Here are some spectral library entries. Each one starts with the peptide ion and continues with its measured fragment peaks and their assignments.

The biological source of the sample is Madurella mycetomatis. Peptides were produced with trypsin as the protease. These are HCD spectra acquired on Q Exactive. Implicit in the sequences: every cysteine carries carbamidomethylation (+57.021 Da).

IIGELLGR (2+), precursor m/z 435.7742
- (141.065, 24)
- (143.118, 28) internal IG-CO
- (144.210, 25)
- (147.112, 28)
- (156.077, 122)
- (158.092, 130) y1-NH3
- (171.113, 72) internal IG
- (172.107, 30)
- (173.129, 35)
- (175.109, 24)
- (175.119, 236) y1
- (177.102, 100)
- (181.096, 30)
- (185.165, 35)
- (187.071, 71) internal GE
- (199.107, 32)
- (199.181, 352) a2
- (201.123, 77)
- (209.106, 34)
- (215.114, 60) y2-NH3
- (219.148, 33)
- (232.140, 95) y2
- (233.091, 68)
- (233.165, 92)
- (237.133, 39)
- (251.103, 38)
- (255.142, 40)
- (260.195, 39)
- (261.160, 41)
- (272.161, 41)
- (279.098, 37)
- (298.177, 44)
- (300.156, 216) internal IGE
- (328.198, 84) y3-NH3
- (379.209, 49)
- (413.241, 44) b4
- (458.310, 244) y4
- (484.288, 47)
- (492.296, 79)
- (570.324, 62) y5-NH3
- (587.349, 42) y5
- (591.365, 70)
- (644.373, 999) y6
- (706.398, 52)
- (707.013, 46)
- (757.454, 183) y7
- (828.241, 40)
Reliability: 99%